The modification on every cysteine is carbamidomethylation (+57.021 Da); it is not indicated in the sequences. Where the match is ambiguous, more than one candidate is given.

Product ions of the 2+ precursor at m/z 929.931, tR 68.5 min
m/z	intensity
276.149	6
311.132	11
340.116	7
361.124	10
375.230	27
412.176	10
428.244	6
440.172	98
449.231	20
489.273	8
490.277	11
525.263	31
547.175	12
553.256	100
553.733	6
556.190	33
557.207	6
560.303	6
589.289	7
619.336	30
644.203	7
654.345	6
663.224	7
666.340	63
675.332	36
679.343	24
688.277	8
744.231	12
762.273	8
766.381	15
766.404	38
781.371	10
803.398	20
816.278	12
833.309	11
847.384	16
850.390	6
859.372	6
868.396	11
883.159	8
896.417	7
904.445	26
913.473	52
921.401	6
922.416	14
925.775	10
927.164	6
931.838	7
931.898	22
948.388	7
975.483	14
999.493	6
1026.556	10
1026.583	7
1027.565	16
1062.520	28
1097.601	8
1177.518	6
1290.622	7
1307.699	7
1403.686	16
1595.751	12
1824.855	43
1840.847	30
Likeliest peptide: DMNGENTAIFFGLSGTGK
Assignment confidence: 0.90
Runners-up: none
Modifications: none | Molecular formula: C80H123N21O28S | Calculated mass: 1857.8567 Da | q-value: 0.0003
Annotation:
361.124	b3
449.231	y5
547.175	b5
619.336	y7
644.203	b6-NH3
762.273	b7
766.404	y8
816.278	b8-NH3
833.309	b8
913.473	y9
921.401	parent-NH3++
1026.556	y10
1097.601	y11
1595.751	y16-NH3

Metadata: Cleavage enzyme: trypsin.